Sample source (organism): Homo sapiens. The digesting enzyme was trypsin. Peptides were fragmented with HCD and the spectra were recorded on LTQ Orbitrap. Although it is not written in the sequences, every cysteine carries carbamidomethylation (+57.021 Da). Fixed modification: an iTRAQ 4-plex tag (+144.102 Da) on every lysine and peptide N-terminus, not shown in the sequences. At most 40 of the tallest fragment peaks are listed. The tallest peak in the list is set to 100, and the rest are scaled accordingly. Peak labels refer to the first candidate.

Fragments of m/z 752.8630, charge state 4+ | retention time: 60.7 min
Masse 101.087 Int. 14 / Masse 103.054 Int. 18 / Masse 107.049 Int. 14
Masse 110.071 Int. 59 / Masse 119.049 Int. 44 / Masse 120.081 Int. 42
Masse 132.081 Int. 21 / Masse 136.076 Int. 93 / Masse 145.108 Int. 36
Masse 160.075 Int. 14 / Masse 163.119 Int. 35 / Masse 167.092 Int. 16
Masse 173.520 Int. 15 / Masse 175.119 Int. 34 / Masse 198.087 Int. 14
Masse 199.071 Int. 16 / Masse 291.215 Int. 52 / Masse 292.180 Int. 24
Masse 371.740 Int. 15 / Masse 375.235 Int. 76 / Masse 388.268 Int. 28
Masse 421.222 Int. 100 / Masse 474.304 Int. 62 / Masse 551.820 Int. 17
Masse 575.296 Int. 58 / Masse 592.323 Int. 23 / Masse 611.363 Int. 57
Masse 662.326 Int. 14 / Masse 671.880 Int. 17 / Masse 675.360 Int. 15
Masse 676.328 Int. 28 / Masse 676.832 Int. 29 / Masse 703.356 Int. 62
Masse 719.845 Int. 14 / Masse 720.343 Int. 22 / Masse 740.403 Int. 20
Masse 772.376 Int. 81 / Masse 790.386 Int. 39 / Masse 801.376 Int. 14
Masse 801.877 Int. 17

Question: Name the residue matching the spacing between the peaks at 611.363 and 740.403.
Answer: Peak-to-peak difference 129.040; matches glutamate (E), residue mass 129.043.

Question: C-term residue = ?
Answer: R, that is, arginine.

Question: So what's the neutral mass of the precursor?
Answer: 3007.423 Da, where the mass equals 4 times (m/z − 1.00728).

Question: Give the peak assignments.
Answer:
- Imm-H, 110.071
- Imm-F, 120.081
- Imm-Y, 136.076
- intact tag, 145.108
- y1, 175.119
- b1, 292.180
- y3, 375.235
- b2, 421.222
- y4, 474.304
- b4, 575.296
- y5, 611.363
- y17³⁺, 662.326
- a5, 675.360
- y11²⁺, 676.328
- y11²⁺+i, 676.832
- b5, 703.356
- y12²⁺, 719.845
- y12²⁺+i, 720.343
- y6, 740.403
- b6-H2O, 772.376
- b6, 790.386
- y13²⁺, 801.376
- y13²⁺+i, 801.877

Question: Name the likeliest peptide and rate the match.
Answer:
1. FEPGQSYAGVVQYSHSQMQEHVSLR	confident